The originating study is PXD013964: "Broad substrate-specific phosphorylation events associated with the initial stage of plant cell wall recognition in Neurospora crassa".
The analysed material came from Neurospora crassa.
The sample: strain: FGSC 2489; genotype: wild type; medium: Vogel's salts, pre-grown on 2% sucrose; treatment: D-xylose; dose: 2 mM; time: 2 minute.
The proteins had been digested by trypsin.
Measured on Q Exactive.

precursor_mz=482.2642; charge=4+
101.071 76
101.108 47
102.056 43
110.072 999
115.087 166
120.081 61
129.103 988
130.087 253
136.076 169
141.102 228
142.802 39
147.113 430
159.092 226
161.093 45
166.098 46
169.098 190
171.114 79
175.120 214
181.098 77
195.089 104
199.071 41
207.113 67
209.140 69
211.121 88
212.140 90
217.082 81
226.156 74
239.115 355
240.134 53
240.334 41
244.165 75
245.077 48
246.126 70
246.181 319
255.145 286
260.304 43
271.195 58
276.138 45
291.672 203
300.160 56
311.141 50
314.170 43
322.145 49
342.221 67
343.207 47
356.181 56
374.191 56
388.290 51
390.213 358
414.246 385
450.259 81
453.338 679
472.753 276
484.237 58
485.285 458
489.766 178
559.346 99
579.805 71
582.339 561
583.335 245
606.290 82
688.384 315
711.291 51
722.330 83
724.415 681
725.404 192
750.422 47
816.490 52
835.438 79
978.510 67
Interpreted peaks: 101.11 a1; 102.06 immonium E; 169.10 b3-H2O++; 175.12 y1; 226.16 b2; 240.13 internal APA; 255.15 y2-NH3; 291.67 y6++; 343.21 y3; 414.25 y4; 484.24 b4; 485.29 y5; 489.77 b9++; 579.81 b11-H2O++; 582.34 y6; 750.42 y8; 978.51 b9
Plausible peptides:
1) KPEEPKAPTPTPAPAAAPR (99%)
Formula: C86H140N24O26 | Error: -4.9 ppm | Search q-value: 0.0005 | Protein: NTF2 and RRM domain-containing protein (NCU07574, Q7S118) | Position in protein: 271-289 | Protein's organism: Neurospora crassa | Measured neutral mass: 1925.028 Da